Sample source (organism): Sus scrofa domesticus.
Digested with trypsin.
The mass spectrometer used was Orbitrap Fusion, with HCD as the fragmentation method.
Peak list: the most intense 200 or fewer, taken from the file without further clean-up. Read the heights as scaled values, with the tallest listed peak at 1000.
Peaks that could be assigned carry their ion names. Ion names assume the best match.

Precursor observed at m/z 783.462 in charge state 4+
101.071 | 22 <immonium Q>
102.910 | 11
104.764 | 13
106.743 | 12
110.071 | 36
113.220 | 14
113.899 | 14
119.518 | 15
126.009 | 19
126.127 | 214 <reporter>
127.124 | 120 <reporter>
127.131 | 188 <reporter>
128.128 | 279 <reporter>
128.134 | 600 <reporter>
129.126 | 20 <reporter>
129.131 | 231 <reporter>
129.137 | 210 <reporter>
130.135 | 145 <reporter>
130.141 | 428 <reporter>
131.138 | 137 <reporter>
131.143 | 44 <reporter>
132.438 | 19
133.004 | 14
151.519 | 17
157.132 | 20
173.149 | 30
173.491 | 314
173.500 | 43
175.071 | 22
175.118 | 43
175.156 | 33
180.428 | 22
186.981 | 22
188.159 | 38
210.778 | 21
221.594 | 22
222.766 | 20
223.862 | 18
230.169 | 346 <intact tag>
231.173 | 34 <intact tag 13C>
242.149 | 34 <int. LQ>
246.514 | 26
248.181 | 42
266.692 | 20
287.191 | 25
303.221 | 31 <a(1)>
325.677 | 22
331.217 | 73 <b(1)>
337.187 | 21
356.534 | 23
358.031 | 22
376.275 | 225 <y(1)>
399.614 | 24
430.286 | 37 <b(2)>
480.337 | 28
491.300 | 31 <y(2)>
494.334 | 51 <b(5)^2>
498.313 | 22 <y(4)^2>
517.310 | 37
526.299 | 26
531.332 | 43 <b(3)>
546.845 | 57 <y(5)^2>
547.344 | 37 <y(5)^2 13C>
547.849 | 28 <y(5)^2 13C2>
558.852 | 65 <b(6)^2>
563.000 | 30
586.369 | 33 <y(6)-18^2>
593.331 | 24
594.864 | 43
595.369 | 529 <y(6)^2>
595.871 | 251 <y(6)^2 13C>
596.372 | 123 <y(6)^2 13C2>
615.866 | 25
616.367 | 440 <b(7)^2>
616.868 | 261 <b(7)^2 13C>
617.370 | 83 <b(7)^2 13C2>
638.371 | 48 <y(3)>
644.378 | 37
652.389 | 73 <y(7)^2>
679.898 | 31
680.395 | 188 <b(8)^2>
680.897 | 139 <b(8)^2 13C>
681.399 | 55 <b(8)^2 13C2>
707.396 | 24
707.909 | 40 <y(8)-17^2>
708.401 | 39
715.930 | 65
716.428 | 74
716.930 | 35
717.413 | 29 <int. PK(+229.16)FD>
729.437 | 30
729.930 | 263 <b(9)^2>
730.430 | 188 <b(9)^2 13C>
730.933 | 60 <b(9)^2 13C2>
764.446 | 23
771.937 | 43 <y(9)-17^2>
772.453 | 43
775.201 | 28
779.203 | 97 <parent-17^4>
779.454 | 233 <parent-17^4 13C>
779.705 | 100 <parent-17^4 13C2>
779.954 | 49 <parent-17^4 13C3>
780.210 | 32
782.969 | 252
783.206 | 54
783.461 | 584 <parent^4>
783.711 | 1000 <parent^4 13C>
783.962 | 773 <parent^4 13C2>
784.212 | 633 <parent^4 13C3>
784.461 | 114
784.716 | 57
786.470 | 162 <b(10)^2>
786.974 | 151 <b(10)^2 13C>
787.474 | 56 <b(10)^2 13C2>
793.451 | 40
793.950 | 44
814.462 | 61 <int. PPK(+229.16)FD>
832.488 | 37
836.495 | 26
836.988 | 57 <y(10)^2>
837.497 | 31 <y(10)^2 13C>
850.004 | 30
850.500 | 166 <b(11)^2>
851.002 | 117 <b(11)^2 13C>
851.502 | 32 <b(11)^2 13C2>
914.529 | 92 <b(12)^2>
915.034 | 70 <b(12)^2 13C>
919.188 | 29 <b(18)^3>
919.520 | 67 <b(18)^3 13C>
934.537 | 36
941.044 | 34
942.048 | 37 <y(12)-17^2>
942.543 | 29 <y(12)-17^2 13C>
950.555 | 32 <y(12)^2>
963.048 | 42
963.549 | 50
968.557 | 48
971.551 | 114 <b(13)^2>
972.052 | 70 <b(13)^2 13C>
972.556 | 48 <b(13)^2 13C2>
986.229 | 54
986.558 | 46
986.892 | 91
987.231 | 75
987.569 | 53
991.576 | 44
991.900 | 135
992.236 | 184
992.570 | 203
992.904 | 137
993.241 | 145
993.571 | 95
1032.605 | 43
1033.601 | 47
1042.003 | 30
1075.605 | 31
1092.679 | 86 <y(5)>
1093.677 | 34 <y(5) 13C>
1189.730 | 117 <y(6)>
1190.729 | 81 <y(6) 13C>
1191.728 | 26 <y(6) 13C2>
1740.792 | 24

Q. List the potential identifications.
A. (+229.16)-TVTVK(+229.16)EDQVLQQNPPK(+229.16)FDK(+229.16)
Chance of being right: 99%